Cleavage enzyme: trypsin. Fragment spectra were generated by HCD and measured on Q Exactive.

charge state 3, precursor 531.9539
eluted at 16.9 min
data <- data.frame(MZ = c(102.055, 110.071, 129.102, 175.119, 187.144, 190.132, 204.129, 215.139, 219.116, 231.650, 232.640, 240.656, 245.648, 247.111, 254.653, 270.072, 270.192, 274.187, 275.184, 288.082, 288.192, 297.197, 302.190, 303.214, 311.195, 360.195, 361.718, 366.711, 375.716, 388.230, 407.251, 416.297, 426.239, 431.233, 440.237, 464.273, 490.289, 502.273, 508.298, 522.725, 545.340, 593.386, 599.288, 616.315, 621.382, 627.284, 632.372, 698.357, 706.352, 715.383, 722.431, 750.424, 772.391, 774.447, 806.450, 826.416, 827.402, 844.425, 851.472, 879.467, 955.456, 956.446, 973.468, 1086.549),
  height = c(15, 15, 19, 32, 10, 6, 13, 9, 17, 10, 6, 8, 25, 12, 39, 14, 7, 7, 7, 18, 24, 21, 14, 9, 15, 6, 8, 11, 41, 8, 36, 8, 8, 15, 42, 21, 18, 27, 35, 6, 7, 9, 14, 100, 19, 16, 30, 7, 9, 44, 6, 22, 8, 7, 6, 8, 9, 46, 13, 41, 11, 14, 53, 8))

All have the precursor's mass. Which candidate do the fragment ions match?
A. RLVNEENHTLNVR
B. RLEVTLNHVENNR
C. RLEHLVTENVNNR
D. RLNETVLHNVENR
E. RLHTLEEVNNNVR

E - RLHTLEEVNNNVR. In terms of matched b and y ions, the counts are 4 for A, 2 for B, 4 for C, 2 for D and 20 for E.

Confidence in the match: 0.99
Annotated peaks: y5 616.315 | y8 973.468 | y7 844.425 | y6 715.383 | b7++ 440.237 | b6++ 375.716 | b7 879.467 | b4++ 254.653 | b3 407.251 | b4 508.298 | y1 175.119 | y4 502.273 | b4-H2O++ 245.648 | b6 750.424 | b5 621.382 | b4-H2O 490.289 | b5++ 311.195 | imm(H) 110.071 | imm(E) 102.055 | b7-H2O++ 431.233 | y5-NH3 599.288 | y8-NH3 956.446 | b5-H2O++ 302.190 | b3++ 204.129 | a7 851.472 | b6-H2O++ 366.711 | y8-H2O 955.456 | internal TL-CO 187.144 | internal TL 215.139 | y7-NH3 827.402 | a5 593.386 | y3 388.230 | y9 1086.549 | y7-H2O 826.416 | b2 270.192 | y6-NH3 698.357 | y2 274.187 | a6 722.431